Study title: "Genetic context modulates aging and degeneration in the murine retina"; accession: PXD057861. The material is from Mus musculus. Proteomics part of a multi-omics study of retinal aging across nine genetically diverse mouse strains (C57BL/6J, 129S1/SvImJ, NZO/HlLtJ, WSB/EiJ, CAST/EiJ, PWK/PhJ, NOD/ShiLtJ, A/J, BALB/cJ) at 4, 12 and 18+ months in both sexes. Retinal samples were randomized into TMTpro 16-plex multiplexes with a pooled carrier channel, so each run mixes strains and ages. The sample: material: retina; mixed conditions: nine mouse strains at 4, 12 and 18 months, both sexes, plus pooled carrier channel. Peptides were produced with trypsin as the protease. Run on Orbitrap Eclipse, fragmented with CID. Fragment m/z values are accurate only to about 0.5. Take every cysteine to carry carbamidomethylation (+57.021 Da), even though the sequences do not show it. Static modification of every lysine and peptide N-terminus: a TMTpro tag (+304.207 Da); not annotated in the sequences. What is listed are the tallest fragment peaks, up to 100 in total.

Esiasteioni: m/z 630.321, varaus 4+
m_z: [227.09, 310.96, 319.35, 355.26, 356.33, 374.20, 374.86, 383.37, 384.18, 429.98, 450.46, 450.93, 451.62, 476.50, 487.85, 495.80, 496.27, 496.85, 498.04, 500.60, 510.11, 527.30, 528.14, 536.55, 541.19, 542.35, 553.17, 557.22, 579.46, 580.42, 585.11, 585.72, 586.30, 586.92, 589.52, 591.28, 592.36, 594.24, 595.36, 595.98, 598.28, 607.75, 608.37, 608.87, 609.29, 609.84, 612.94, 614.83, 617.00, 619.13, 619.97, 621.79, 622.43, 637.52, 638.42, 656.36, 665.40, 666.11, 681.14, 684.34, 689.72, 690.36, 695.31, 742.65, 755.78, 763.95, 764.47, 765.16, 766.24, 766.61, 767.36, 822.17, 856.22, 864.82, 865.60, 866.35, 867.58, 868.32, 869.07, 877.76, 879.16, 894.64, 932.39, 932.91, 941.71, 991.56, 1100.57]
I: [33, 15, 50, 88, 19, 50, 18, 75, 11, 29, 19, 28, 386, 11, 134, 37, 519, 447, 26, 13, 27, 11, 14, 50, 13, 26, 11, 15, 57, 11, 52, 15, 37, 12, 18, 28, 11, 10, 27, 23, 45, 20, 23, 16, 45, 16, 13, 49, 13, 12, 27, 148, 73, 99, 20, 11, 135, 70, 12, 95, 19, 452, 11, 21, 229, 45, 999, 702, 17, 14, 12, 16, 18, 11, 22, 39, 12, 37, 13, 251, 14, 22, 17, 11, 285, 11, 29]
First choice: ACAHNPTGTDPTPEQWK - 99%
PTMs: only the fixed ones
Chemical formula: C97[13C]14H170N26[15N]4O34S
Matched intensity: 48%
Cleavages seen: 8 of 16
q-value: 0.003
From protein: Aspartate aminotransferase, cytoplasmic (Got1, P05201)
Residues: 191-207
Neutral mass: 2517.255 Da
Specificity: one end was not made by the enzyme
Peak identities:
319.35 → y2++
383.37 → y3++
429.98 → b5++
451.62 → y1
496.27 → y5++
536.55 → b2
579.46 → a3
637.52 → y2
638.42 → y2 isotope
665.40 → b10++
755.78 → b12-H2O++
764.47 → b12++
877.76 → b14++
894.64 → y4
941.71 → b15++